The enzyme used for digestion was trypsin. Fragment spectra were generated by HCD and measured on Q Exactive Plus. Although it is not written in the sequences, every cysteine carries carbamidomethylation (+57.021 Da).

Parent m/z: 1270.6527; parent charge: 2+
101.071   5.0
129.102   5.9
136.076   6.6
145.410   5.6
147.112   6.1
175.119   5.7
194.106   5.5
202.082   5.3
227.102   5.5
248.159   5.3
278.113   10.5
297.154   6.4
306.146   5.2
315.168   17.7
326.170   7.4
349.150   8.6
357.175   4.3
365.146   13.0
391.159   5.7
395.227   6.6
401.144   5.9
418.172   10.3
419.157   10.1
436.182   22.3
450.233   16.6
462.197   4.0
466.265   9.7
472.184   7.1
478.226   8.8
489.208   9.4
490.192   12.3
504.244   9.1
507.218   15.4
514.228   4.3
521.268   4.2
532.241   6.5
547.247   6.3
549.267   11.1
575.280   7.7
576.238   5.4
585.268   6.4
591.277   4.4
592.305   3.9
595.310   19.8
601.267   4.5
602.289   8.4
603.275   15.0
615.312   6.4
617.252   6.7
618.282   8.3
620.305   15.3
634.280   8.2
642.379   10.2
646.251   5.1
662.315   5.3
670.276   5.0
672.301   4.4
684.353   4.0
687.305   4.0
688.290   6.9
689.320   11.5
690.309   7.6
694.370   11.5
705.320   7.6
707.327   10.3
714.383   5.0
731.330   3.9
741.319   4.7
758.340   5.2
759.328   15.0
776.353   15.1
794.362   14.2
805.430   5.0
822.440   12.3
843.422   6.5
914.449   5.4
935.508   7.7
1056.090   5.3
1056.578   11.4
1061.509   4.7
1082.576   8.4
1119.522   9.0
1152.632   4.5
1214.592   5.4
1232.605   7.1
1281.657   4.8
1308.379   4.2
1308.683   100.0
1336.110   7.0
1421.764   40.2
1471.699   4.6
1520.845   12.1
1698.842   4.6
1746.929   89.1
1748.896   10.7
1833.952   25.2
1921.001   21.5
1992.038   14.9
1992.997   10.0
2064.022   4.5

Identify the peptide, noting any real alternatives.
1. LSNYAASSPEVLPEFLQVEAFTK [99%]

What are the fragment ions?
1308.683: y11, 1746.929: y15, 1421.764: y12, 1833.952: y16, 436.182: SNYA internal, 1921.001: y17, 595.310: y5, 315.168: b3, 450.233: a4, 620.305: b6, 776.353: b8-H2O, 603.275: b6-NH3, 1992.038: y18, 794.362: b8, 365.146: SNY internal, 822.440: y7, 1520.845: y13, 694.370: y6, 689.320: b7-H2O, 549.267: b5, 278.113: NY internal, 707.327: b7, 466.265: y4, 1119.522: b11, 478.226: b4, 349.150: NYA internal, 602.289: b6-H2O, 1082.576: y9, 935.508: y8, 690.309: b7-NH3, 326.170: PEV internal, 1232.605: b12, 136.076: Y immonium, 395.227: y3, 532.241: b5-NH3, 615.312: PEFLQ internal, 297.154: b3-H2O, 147.112: y1, 129.102: y1-H2O, 227.102: PE internal, 1214.592: b12-H2O, 202.082: SN internal, 248.159: y2, 306.146: YAA internal, 714.383: PEFLQV internal, 101.071: Q immonium, 357.175: QVE internal, 521.268: a5, 592.305: a6

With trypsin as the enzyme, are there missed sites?
It has none.